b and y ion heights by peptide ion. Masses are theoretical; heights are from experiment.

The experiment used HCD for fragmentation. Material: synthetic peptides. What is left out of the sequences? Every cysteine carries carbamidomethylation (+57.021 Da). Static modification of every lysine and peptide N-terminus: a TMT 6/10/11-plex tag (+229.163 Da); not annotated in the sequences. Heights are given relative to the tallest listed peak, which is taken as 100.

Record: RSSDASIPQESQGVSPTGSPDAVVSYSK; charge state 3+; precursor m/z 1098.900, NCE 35
338.185 ... 5 = b4(2+)
373.703 ... 1 = b5(2+)
376.276 ... 27 = y1
386.271 ... 8 = b1
417.219 ... 6 = b6(2+)
463.308 ... 46 = y2
473.761 ... 11 = b7(2+)
522.288 ... 6 = b8(2+)
560.335 ... 3 = b3
586.317 ... 12 = b9(2+)
597.832 ... 2 = y9(2+)
626.371 ... 35 = y3
650.838 ... 18 = b10(2+)
675.362 ... 62 = b4
694.354 ... 11 = b11(2+)
713.403 ... 100 = y4
746.399 ... 9 = b5
758.384 ... 17 = b12(2+)
768.909 ... 5 = y13(2+)
786.894 ... 45 = b13(2+)
812.472 ... 86 = y5
833.431 ... 40 = b6
836.429 ... 14 = b14(2+)
879.945 ... 17 = b15(2+)
911.540 ... 28 = y6
946.516 ... 82 = b7
978.995 ... 2 = b17(2+)
982.577 ... 38 = y7
1007.506 ... 2 = b18(2+)
1043.568 ... 2 = b8
1051.022 ... 4 = b19(2+)
1097.604 ... 11 = y8
1099.548 ... 34 = b20(2+)
1157.061 ... 5 = b21(2+)
1171.627 ... 12 = b9
1192.580 ... 3 = b22(2+)
1194.657 ... 63 = y9
1281.689 ... 12 = y10
1300.669 ... 15 = b10
1338.710 ... 19 = y11
1387.702 ... 6 = b11
1439.758 ... 8 = y12
1515.760 ... 8 = b12
1536.811 ... 30 = y13
1572.781 ... 12 = b13
1623.843 ... 17 = y14
1671.850 ... 9 = b14
1758.882 ... 11 = b15
1779.933 ... 3 = y16

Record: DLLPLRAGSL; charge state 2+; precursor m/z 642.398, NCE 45
132.102 ... 11 = y1
219.134 ... 14 = y2
276.155 ... 2 = y3
345.197 ... 100 = b1
458.281 ... 72 = b2
469.305 ... 10 = b6(2+)
503.294 ... 5 = y5
533.335 ... 2 = b8(2+)
571.365 ... 95 = b3
576.851 ... 5 = b9(2+)
616.378 ... 2 = y6
668.418 ... 6 = b4
713.430 ... 20 = y7
781.502 ... 7 = b5
826.515 ... 19 = y8
939.599 ... 24 = y9

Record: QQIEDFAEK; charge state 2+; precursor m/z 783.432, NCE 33
358.229 ... 82 = b1
376.276 ... 90 = y1
486.287 ... 73 = b2
505.318 ... 23 = y2
576.355 ... 18 = y3
599.371 ... 40 = b3
723.424 ... 100 = y4
728.414 ... 36 = b4
838.451 ... 29 = y5
843.441 ... 96 = b5
967.493 ... 34 = y6
990.509 ... 20 = b6
1061.547 ... 19 = b7
1080.578 ... 24 = y7
1190.589 ... 31 = b8
1208.636 ... 24 = y8

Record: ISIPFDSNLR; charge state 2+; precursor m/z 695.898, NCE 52
175.119 ... 72 = y1
288.203 ... 13 = y2
343.254 ... 66 = b1
402.246 ... 3 = y3
430.286 ... 100 = b2
489.278 ... 41 = y4
543.370 ... 31 = b3
604.305 ... 2 = y5
751.373 ... 1 = y6
848.426 ... 3 = y7
902.518 ... 1 = b6

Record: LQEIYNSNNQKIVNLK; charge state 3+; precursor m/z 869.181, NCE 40
343.254 ... 85 = b1
376.276 ... 75 = y1
471.313 ... 55 = b2
489.360 ... 32 = y2
586.910 ... 5 = y6(2+)
600.355 ... 100 = b3
603.403 ... 43 = y3
650.939 ... 3 = y7(2+)
702.471 ... 33 = y4
707.961 ... 3 = y8(2+)
713.440 ... 50 = b4
764.982 ... 2 = y9(2+)
808.498 ... 3 = y10(2+)
815.555 ... 17 = y5
865.520 ... 2 = y11(2+)
876.503 ... 18 = b5
895.994 ... 11 = b11(2+)
947.052 ... 3 = y12(2+)
952.536 ... 5 = b12(2+)
990.546 ... 12 = b6
1002.070 ... 2 = b13(2+)
1003.594 ... 2 = y13(2+)
1059.091 ... 4 = b14(2+)
1077.578 ... 4 = b7
1115.633 ... 2 = b15(2+)
1172.813 ... 3 = y6
1191.621 ... 7 = b8
1305.664 ... 3 = b9
1433.722 ... 2 = b10

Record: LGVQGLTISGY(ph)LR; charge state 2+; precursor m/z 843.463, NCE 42
175.119 ... 85 = y1
288.203 ... 13 = y2
343.254 ... 63 = b1
400.276 ... 100 = b2
499.344 ... 55 = b3
531.233 ... 3 = y3
588.254 ... 11 = y4
627.403 ... 36 = b4
675.286 ... 30 = y5
684.424 ... 48 = b5
788.370 ... 10 = y6
797.508 ... 31 = b6
889.418 ... 17 = y7
898.556 ... 28 = b7
1002.502 ... 6 = y8
1011.640 ... 5 = b8
1059.523 ... 18 = y9
1155.693 ... 5 = b10
1343.672 ... 15 = y12
1511.807 ... 7 = b12

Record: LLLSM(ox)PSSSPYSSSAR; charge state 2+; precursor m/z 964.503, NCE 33
175.119 ... 25 = y1
246.156 ... 4 = y2
333.188 ... 4 = y3
343.254 ... 100 = b1
420.220 ... 6 = y4
456.338 ... 90 = b2
507.252 ... 4 = y5
563.262 ... 2 = y11(2+)
569.422 ... 68 = b3
656.454 ... 50 = b4
670.315 ... 1 = y6
767.368 ... 13 = y7
803.490 ... 15 = b5
854.400 ... 8 = y8
941.432 ... 6 = y9
987.575 ... 1 = b7
1028.464 ... 2 = y10
1074.607 ... 1 = b8
1125.517 ... 48 = y11
1161.639 ... 3 = b9
1272.552 ... 3 = y12
1359.584 ... 6 = y13
1472.669 ... 3 = y14
1585.753 ... 4 = y15

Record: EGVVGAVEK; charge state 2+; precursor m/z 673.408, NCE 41
359.213 ... 44 = b1
376.276 ... 61 = y1
416.234 ... 66 = b2
505.318 ... 49 = y2
515.303 ... 100 = b3
604.387 ... 31 = y3
614.371 ... 48 = b4
671.393 ... 45 = b5
675.424 ... 19 = y4
732.445 ... 67 = y5
742.430 ... 61 = b6
831.514 ... 49 = y6
841.498 ... 31 = b7
930.582 ... 7 = y7
970.541 ... 22 = b8
987.604 ... 26 = y8

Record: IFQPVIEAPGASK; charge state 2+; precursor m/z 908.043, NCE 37
343.254 ... 59 = b1
376.276 ... 17 = y1
463.308 ... 19 = y2
490.323 ... 52 = b2
534.345 ... 6 = y3
591.366 ... 11 = y4
618.381 ... 74 = b3
688.419 ... 100 = y5
715.434 ... 6 = b4
759.456 ... 38 = y6
814.502 ... 21 = b5
888.499 ... 19 = y7
927.586 ... 11 = b6
1001.583 ... 14 = y8
1056.629 ... 17 = b7
1100.651 ... 4 = y9
1127.666 ... 10 = b8
1197.704 ... 26 = y10
1325.763 ... 2 = y11
1472.831 ... 4 = y12

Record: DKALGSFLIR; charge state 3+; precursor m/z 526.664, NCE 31
175.119 ... 54 = y1
288.203 ... 2 = y2
345.197 ... 10 = b1
351.731 ... 12 = b2(2+)
387.250 ... 11 = b3(2+)
443.792 ... 16 = b4(2+)
472.302 ... 5 = b5(2+)
515.818 ... 21 = b6(2+)
589.353 ... 64 = b7(2+)
617.398 ... 27 = y9(2+)
635.388 ... 3 = y5
645.895 ... 100 = b8(2+)
692.409 ... 15 = y6
702.437 ... 39 = b9(2+)
805.493 ... 6 = y7
876.530 ... 11 = y8